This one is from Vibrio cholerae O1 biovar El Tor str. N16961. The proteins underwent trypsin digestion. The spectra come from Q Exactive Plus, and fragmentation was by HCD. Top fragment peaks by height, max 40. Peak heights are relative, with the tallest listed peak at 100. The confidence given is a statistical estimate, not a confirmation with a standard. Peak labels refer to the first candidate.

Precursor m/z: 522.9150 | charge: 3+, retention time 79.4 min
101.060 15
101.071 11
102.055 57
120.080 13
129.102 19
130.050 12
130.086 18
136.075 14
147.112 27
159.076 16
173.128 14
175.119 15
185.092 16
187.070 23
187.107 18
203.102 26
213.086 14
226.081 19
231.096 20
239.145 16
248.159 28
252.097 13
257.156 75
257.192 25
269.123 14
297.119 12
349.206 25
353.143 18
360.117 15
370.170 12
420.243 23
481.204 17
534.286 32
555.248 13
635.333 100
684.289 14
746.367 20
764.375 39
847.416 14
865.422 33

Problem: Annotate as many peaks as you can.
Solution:
147.112  y1 +K
248.159  y2 +T
349.206  y3 +T
420.243  y4 +A
534.286  y5 +N
635.333  y6 +T
764.375  y7 +E
865.422  y8 +T
129.102  y1-H2O
130.086  y1-NH3
746.367  y7-H2O
847.416  y8-H2O
226.081  b2-NH3
297.119  b3-NH3
555.248  b6-H2O
684.289  b7-H2O
101.071  a1
159.076  int. TG
185.092  int. TT-H2O
187.070  int. GE
203.102  int. TT
213.086  int. ET-H2O
231.096  int. ET
102.055  Imm-E

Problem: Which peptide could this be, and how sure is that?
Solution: QNATTGETETNATTK (prob. 0.99)

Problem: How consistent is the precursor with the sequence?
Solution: Calculated m/z: 522.9129; error: +4.0 ppm.